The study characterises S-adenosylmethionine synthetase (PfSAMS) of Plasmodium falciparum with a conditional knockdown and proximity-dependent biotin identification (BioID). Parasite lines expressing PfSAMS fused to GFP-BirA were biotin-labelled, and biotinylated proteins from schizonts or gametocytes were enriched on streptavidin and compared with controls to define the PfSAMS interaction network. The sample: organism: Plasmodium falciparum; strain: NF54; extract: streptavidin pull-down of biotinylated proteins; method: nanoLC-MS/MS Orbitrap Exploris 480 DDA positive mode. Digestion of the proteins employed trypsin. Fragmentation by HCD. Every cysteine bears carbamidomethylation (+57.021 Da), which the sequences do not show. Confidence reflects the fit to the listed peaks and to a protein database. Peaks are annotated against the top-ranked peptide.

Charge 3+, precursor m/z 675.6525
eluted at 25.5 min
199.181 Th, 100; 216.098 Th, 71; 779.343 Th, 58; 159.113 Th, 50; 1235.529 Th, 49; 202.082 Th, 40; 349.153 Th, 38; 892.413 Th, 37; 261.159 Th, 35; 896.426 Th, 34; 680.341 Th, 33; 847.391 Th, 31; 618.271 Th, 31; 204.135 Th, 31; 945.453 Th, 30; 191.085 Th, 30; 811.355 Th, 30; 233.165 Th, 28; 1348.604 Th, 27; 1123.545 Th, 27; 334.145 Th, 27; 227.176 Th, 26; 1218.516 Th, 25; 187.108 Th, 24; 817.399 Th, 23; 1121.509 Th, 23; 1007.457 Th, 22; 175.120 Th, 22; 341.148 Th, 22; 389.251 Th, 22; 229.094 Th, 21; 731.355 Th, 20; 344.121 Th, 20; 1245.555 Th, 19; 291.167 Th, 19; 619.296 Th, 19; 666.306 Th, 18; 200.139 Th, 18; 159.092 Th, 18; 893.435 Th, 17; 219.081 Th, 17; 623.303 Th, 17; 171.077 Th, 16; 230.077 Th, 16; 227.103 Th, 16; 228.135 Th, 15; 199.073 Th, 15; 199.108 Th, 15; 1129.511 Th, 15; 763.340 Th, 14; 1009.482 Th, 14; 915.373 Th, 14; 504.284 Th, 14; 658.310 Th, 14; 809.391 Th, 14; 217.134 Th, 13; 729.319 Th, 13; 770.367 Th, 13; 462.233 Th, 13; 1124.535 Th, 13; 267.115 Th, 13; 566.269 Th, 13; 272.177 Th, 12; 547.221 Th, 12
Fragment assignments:
389.25  y3
504.28  y4
619.30  y5
779.34  y6
892.41  y7
1007.46  y8
1121.51  y9
1235.53  y10
618.27  y10(2+)
1348.60  y11
731.36  y12(2+)
216.10  b2
1218.52  y10-17
666.31  y11-17(2+)
896.43  y15-18(2+)
199.07  b2-17
547.22  b5-17
344.12  internal NND
349.15  internal SNF
462.23  internal SNFL
Possible identities: {"TNSNFLINNDICDDNKK": 0.99}
Formula: C83H133N25O32S; Calculated monoisotopic mass: 2023.9269 Da; Precursor error: +4.3 ppm; Intensity explained: 36%; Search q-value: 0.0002; Neutral mass: 2023.936 Da